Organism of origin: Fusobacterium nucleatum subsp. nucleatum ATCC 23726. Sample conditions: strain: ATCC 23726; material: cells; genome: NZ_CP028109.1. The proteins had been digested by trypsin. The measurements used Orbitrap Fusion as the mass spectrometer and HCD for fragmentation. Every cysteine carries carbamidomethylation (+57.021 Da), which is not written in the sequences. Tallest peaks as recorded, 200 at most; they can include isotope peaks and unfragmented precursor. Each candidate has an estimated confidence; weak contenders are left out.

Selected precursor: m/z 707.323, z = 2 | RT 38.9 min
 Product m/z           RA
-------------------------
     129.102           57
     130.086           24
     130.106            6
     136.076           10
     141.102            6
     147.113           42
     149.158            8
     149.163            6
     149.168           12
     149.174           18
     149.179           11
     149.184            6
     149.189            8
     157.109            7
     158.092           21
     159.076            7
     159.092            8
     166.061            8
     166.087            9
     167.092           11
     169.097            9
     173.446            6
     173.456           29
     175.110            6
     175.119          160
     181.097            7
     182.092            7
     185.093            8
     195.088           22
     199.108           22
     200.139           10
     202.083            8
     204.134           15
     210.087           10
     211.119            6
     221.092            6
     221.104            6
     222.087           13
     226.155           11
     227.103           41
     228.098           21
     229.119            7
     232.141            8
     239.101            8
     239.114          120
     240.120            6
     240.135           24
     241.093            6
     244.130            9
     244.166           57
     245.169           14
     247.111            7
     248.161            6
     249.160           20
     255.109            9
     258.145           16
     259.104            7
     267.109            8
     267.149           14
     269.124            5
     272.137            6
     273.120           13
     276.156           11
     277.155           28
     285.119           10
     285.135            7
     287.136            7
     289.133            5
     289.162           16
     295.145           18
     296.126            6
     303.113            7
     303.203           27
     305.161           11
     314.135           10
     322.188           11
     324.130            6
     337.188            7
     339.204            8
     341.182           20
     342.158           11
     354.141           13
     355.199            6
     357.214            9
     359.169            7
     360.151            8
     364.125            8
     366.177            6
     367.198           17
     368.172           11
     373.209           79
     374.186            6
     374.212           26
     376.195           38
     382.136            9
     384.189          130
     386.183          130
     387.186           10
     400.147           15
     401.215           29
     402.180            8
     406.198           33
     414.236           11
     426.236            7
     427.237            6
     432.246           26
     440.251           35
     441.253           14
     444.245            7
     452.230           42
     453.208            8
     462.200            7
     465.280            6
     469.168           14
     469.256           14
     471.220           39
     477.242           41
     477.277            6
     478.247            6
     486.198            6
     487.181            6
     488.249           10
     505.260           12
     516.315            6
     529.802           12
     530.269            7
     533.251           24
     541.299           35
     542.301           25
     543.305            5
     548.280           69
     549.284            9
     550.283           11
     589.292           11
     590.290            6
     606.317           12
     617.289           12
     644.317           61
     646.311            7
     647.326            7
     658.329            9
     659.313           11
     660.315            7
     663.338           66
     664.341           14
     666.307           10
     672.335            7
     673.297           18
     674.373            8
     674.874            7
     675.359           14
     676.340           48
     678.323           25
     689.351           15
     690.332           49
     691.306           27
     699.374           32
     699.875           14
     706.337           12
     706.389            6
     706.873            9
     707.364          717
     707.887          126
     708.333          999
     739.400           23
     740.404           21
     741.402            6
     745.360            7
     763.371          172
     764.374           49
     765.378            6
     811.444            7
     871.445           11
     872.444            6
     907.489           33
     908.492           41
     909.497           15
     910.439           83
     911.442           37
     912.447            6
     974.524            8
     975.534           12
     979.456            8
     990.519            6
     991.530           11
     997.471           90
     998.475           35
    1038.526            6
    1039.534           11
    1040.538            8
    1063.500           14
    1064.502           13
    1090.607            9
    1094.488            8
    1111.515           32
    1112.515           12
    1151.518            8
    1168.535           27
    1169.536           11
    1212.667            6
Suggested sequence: GSTGNSFSQATSGGR (99%)
PTMs: none
Calculated mass: 1412.6280 Da
Source protein: Autotransporter beta-domain protein (HMPREF0397_0697, D5RBW2)
Residues: 691-705
Measured neutral mass: 1412.631 Da
Annotated peaks:
175.119	y1 +R
232.141	y2 +G
289.162	y3 +G
376.195	y4 +S
477.242	y5 +T
548.280	y6 +A
676.340	y7 +Q
763.371	y8 +S
910.439	y9 +F
997.471	y10 +S
1111.515	y11 +N
1168.535	y12 +G
157.109	y1-18
158.092	y1-17
272.137	y3-17
359.169	y4-17
530.269	y6-18
658.329	y7-18
659.313	y7-17
745.360	y8-18
979.456	y10-18
1094.488	y11-17
1151.518	y12-17
228.098	b3-18
285.119	b4-18
400.147	b5-17
486.198	b6-18
487.181	b6-17
202.083	int. SGG
241.093	int. GNS-18
255.109	int. TGN-18
259.104	int. GNS
269.124	int. SQA-18
273.120	int. TGN
287.136	int. SQA
360.151	int. STGN
478.247	y5 13C
549.284	y6 13C
660.315	y7-17 13C
764.374	y8 13C
765.378	y8 13C2
911.442	y9 13C
912.447	y9 13C2
998.475	y10 13C
1112.515	y11 13C
1169.536	y12 13C
Probable co-eluting peptide: KEVM[Oxidation]PAPTPAPEK (2+, m/z 705.87): y1 147.113, b2 258.145, y2 276.156, b3 357.214, y3 373.209, y4 444.245, y5 541.299, b6 672.335, y7 739.400, y9 907.489, b10 1038.526